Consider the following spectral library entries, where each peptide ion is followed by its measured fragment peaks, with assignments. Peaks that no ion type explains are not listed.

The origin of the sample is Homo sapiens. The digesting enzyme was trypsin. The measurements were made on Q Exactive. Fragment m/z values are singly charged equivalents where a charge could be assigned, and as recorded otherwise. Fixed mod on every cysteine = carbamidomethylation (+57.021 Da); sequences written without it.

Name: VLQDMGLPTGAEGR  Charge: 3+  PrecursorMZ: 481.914
185.165 39 a2
199.107 13 internal-PT
213.159 11 b2
219.080 9 internal-DM-CO
232.140 37 y2
242.150 10 internal-LQ
244.093 21 internal-QD
247.075 11 internal-DM
304.096 30 internal-DMG
357.176 10 internal-LQD
361.183 11 y3
417.181 9 internal-DMGL
432.222 9 y4
489.241 85 y5
590.289 100 y6
669.332 56 y7-H2O
687.342 80 y7
839.438 12 y9-H2O
Posterior probability: 99%